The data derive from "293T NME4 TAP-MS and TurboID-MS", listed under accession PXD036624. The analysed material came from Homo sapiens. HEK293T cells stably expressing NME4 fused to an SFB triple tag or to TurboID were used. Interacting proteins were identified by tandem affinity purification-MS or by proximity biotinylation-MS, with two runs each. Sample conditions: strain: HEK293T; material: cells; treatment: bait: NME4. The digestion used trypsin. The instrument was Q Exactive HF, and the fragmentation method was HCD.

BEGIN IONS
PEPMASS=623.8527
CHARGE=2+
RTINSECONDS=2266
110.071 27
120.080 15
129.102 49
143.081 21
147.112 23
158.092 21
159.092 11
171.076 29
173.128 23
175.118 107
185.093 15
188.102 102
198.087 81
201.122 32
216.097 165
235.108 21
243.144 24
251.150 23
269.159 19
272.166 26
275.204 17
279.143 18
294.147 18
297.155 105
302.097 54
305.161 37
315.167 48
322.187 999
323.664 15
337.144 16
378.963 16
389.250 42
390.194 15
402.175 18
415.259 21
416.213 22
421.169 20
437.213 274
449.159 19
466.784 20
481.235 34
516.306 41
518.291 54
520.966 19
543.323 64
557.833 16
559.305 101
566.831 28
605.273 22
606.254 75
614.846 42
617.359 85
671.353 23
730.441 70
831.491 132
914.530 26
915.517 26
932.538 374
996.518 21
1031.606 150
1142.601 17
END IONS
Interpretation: NTVTTLVENKK
Estimated probability: 99%
Also possible: nothing close
Modified residues: none | Elemental formula: C53H95N15O19 | Calculated mass: 1245.6929 Da | Precursor error: -1.6 ppm | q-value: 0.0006 | Species: Homo sapiens | Neutral mass: 1245.691 Da | Order taken from the database: none
Peak labels: y1-H2O+ at 129.102, y1+ at 147.112, internal TV-CO at 173.128, a2+ at 188.102, b2-H2O+ at 198.087, internal TV at 201.122, b2+ at 216.097, internal NK at 243.144, y2+ at 275.204, b3-H2O+ at 297.155, b3+ at 315.167, y3+ at 389.250, b4+ at 416.213, y9++ at 516.306, y4+ at 518.291, y10++ at 566.831, parent-H2O++ at 614.846, y5+ at 617.359, y6+ at 730.441, y7+ at 831.491, y8-H2O+ at 914.530, y8-NH3+ at 915.517, y8+ at 932.538, y9+ at 1031.606